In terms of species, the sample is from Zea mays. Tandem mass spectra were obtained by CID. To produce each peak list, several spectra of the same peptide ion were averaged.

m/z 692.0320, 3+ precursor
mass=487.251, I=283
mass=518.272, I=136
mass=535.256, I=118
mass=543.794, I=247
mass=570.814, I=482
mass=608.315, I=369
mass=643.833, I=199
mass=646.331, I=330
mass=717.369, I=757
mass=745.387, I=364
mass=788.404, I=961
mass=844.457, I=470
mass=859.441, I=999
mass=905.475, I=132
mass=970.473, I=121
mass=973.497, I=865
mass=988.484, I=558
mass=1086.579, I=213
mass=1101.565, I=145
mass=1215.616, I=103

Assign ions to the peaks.
mz,ion
487.251,b8²⁺
518.272,y4
535.256,b4
543.794,b9²⁺
608.315,b10²⁺
643.833,b11²⁺
646.331,y5
717.369,y6
745.387,b6
788.404,y7
844.457,b7
859.441,y8
905.475,y16²⁺
970.473,y9-H2O
973.497,b8
988.484,y9
1086.579,b9
1101.565,y10
1215.616,b10

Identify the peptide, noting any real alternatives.
YTNRPIVELEAAAQEELK (high)